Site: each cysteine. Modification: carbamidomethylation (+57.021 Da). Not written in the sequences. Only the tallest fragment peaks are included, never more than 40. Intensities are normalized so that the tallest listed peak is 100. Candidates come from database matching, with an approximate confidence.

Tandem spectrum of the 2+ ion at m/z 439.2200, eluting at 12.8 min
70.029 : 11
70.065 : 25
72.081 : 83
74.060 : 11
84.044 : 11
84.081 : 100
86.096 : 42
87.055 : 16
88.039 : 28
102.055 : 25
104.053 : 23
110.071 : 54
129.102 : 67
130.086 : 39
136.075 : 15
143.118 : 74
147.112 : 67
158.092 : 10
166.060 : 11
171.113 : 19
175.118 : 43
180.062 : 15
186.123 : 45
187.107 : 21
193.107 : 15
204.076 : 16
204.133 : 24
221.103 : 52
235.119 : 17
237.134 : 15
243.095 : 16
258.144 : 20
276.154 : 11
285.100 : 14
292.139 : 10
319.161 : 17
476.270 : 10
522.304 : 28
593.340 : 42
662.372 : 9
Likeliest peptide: M[Oxidation]HAAYIR 0.55
Observed mass: 876.425 Da
Marked peaks: [(175.118, "y1+ +R"), (522.304, "y4+ +AYI"), (593.340, "y5+ +A"), (285.100, "b2+ +M[Oxidation]H"), (158.092, "y1-NH3+"), (221.103, "b2-CH4SO+"), (292.139, "b3-CH4SO+"), (86.096, "imm(L/I)"), (104.053, "imm(M)"), (110.071, "imm(H)"), (136.075, "imm(Y)")]

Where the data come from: Species in the dataset: Caenorhabditis elegans and Homo sapiens. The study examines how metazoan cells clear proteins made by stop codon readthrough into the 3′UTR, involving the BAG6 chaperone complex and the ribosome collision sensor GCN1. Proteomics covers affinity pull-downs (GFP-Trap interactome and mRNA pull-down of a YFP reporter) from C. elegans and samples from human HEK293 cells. Proteins were digested with trypsin. Fragmentation: HCD; instrument: Q Exactive HF.